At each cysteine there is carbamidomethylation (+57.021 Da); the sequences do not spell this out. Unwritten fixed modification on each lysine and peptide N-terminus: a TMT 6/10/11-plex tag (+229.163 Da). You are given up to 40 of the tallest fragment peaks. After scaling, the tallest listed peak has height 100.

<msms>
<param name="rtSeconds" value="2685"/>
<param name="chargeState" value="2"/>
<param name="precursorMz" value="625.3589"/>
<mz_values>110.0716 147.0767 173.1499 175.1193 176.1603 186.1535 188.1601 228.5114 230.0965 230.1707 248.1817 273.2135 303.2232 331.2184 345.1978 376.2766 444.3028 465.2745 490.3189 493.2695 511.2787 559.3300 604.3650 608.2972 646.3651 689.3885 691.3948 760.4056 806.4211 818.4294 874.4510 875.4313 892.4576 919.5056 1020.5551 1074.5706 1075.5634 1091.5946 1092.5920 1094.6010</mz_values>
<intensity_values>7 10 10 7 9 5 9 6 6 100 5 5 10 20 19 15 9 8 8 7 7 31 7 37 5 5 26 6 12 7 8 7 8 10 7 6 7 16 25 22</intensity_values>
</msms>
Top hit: TIDSNNK (high, 99%)
Formula: C47[13C]8H94N12[15N]2O18
Theoretical neutral mass: 1248.7080 Da
Mass error: -3.8 ppm
Backbone bonds with an ion: 6 of 6
Source protein: Protein DOP1 (DOP1, Q03921)
Protein positions: 9-15
Organism: Saccharomyces cerevisiae
Peptide ends: one end was not made by the enzyme
Identified fragments:
| m/z | ion |
|---|---|
| 376.28 | y1 |
| 490.32 | y2 |
| 604.37 | y3 |
| 691.39 | y4 |
| 806.42 | y5 |
| 919.51 | y6 |
| 331.22 | b1 |
| 444.30 | b2 |
| 559.33 | b3 |
| 646.37 | b4 |
| 760.41 | b5 |
| 874.45 | b6 |
| 303.22 | a1 |
| 230.17 | intact tag |

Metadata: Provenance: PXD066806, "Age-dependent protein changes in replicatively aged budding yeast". In terms of species, the sample is from Saccharomyces cerevisiae. The study asks which nuclear proteins change in abundance in the earliest stages of replicative aging in budding yeast. Nuclei from young daughter cells (about 0-2 generations) and moderately aged mother cells (about 6-7 generations) from mini-chemostat aging devices were compared by TMT proteomics, with 5 biological replicates per group multiplexed together. Sample conditions: strain: BY4743 (diploid); material: isolated nuclei. Enzyme: trypsin. Analysis was carried out on Q Exactive.